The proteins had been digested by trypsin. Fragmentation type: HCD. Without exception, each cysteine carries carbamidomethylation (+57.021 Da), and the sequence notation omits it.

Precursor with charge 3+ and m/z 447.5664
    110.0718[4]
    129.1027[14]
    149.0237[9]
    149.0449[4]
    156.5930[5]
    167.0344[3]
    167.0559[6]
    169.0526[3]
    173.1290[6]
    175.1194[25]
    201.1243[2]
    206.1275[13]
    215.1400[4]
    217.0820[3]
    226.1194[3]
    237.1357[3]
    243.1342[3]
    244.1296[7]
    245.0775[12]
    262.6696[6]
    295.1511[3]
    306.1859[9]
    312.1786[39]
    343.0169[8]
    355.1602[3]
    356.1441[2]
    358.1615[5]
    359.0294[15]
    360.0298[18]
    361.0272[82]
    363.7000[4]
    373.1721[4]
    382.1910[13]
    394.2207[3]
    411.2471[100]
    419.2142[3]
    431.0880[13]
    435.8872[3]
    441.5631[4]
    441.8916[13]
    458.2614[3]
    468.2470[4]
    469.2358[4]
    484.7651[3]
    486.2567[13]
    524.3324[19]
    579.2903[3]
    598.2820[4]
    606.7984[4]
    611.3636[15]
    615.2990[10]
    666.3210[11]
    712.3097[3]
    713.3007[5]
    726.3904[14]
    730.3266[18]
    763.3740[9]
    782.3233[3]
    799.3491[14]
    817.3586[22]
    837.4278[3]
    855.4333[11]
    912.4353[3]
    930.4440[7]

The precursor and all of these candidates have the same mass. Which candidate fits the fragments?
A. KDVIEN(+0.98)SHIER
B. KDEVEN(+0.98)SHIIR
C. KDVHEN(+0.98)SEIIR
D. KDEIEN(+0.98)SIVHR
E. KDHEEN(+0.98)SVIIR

The peptide is KDEIEN(+0.98)SIVHR (D).

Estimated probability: 99%
Peaks accounted for: 110.0718 [H immonium], 156.5930 [y2++], 173.1290 [internal SI-CO], 175.1194 [y1+], 201.1243 [internal SI], 206.1275 [y3++], 215.1400 [internal EI-CO], 217.0820 [internal DE-CO], 226.1194 [b2-H2O+], 237.1357 [internal VH], 243.1342 [internal EI], 244.1296 [b2+], 245.0775 [internal DE], 262.6696 [y4++], 295.1511 [y2-NH3+], 306.1859 [y5++], 312.1786 [y2+], 355.1602 [b3-H2O+], 356.1441 [b3-NH3+], 358.1615 [internal DEI], 363.7000 [y6++], 373.1721 [b3+], 394.2207 [y3-NH3+], 411.2471 [y3+], 419.2142 [y7-H2O++], 441.5631 [precursor-H2O+++], 441.8916 [precursor-NH3+++], 458.2614 [a4+], 468.2470 [b4-H2O+], 484.7651 [y8++], 486.2567 [b4+], 524.3324 [y4+], 606.7984 [y10++], 611.3636 [y5+], 615.2990 [b5+], 712.3097 [b6-H2O+], 713.3007 [b6-NH3+], 726.3904 [y6+], 730.3266 [b6+], 799.3491 [b7-H2O+], 817.3586 [b7+], 837.4278 [y7-H2O+], 855.4333 [y7+], 912.4353 [b8-H2O+], 930.4440 [b8+]